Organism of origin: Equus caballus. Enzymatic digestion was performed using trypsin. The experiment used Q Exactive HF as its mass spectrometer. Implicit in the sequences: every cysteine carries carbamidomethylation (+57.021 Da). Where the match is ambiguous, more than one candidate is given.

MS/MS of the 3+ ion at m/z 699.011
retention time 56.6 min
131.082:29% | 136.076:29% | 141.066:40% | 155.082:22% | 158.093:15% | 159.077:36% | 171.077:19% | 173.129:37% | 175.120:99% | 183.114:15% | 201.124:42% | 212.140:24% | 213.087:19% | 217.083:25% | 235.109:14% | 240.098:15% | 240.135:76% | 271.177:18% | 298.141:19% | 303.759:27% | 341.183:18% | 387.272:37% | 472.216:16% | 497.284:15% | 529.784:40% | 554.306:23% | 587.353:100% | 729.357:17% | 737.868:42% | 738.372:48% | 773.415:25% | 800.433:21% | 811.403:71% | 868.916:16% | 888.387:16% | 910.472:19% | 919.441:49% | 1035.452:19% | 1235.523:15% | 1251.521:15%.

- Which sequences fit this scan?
  GTVTDFPGFDERADAEVLR - 99%

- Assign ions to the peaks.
  175.120 [y1 +R], 387.272 [y3 +VL], 587.353 [y5 +AE], 773.415 [y7 +AD], 529.784 [y9²⁺ +ER], 737.868 [y13²⁺], 811.403 [y14²⁺ +F], 868.916 [y15²⁺ +D], 919.441 [y16²⁺ +T], 159.077 [b2 +GT], 158.093 [y1-NH3], 271.177 [y2-NH3], 729.357 [y13-NH3²⁺], 141.066 [b2-H2O], 240.135 [b3-H2O], 341.183 [b4-H2O], 131.082 [a2], 155.082 [int. PG], 173.129 [int. TV-CO], 183.114 [int. TV-H2O], 201.124 [int. TV], 217.083 [int. TD], 472.216 [int. DERA], 738.372 [y13²⁺ M+1]